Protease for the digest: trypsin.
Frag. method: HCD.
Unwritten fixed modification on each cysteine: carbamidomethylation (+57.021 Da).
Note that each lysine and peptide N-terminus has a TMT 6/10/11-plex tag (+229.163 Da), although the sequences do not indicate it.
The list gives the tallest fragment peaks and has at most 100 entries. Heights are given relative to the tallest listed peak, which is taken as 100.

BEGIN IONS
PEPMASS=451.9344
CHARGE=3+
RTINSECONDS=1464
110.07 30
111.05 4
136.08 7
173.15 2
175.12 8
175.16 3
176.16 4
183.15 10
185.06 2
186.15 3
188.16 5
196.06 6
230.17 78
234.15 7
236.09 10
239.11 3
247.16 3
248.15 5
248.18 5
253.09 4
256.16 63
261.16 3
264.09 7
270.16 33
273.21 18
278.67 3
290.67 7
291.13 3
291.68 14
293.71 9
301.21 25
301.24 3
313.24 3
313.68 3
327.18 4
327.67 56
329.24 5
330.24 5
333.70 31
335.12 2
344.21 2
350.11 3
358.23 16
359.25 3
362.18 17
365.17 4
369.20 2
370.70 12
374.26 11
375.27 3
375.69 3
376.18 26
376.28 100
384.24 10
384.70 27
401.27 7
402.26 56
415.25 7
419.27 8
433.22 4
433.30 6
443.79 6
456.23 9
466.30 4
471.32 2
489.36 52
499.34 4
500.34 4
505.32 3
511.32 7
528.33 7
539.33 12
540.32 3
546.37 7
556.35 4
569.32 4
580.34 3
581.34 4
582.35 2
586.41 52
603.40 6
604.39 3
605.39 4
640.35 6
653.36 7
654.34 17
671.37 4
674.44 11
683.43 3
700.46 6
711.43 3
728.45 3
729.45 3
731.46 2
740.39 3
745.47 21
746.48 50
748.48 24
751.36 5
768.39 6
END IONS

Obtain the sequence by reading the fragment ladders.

For the precursor at m/z 451.9344 in charge state 3+, the neutral mass is 1352.781 Da.

We read the y series from the C-terminus, starting from water plus a proton (19.018):
y1 376.28: +357.26 = K(+229.16)
y2 489.36: +113.08 = L/I
y3 586.41: +97.05 = P
y4 700.46: +114.05 = N
End of the y ladder to MH+: 653.33 = a gap of unknown composition

b ladder (N-terminus first), start = proton (1.007):
b1 301.21: +300.20 = A with the terminal +229.16
b2 402.26: +101.05 = T
b4 654.34: +252.08 = a gap that may be D + H (this step gives no order)
b5 768.39: +114.05 = N
The whole peptide (MH+ - H2O) lies 567.39 above the last b ion, matching a gap of unknown composition

What the steps support is AT{252.08}NPLK; they leave the rest open. Read L as L or I.

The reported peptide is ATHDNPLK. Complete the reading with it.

Gap 252.08 -> HD (252.086)
The peptide's calculated mass is 1352.782 Da.

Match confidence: secure
Fragment matches: imm. H (110.07); whole tag (230.17); int. TH (239.11); int. HD (253.09); b3-H2O++ (261.16); b3++ (270.16); a1 (273.21); y3++ (293.71); b1 (301.21); b4++ (327.67); y1-NH3 (359.25); a2 (374.26); b5-H2O++ (375.69); b5-NH3++ (376.18); y1 (376.28); b2-H2O (384.24); b5++ (384.70); b2 (402.26); b6++ (433.22); y2 (489.36); a3 (511.32); y3 (586.41); b4 (654.34); y4-NH3 (683.43); y4 (700.46); a5 (740.39); b5-NH3 (751.36); b5 (768.39)